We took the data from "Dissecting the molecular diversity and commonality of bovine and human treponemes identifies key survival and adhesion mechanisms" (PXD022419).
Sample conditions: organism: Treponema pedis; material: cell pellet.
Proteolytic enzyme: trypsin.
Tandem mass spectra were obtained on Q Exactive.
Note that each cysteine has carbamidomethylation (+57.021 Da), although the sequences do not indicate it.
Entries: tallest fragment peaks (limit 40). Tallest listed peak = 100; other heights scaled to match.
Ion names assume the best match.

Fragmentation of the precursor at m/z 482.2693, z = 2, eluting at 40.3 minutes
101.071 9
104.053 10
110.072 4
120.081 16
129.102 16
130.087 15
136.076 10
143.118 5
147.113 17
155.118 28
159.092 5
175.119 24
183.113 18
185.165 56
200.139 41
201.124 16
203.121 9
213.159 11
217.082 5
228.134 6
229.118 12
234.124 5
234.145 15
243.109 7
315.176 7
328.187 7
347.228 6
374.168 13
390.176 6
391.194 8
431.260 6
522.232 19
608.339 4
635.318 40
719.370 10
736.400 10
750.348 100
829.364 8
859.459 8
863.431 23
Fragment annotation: 101.07 = Q immonium | 120.08 = F immonium | 129.10 = y1-H2O | 130.09 = y1-NH3 | 147.11 = y1 | 200.14 = a2 | 228.13 = b2 | 234.15 = y2 | 347.23 = y3 | 390.18 = int QNF | 608.34 = y5 | 719.37 = y6-NH3 | 736.40 = y6
Sequences that fit:
- NLQNFLSK (prob. 99%)
Mods: none | Molecular formula: C43H70N12O13 | Calculated monoisotopic mass: 962.5185 Da | Precursor error: +5.7 ppm | Matched intensity: 27% | Source protein: Lipoprotein (TPE_0848, S6A876) | Protein positions: 118-125 | Neutral mass: 962.524 Da
Probably mixed in: VLDLMSER, 2+, precursor 481.75. Ions: 175.12 = y1 | 213.16 = b2 | 328.19 = b3 | 391.19 = y3 | 522.23 = y4 | 635.32 = y5 | 750.35 = y6 | 863.43 = y7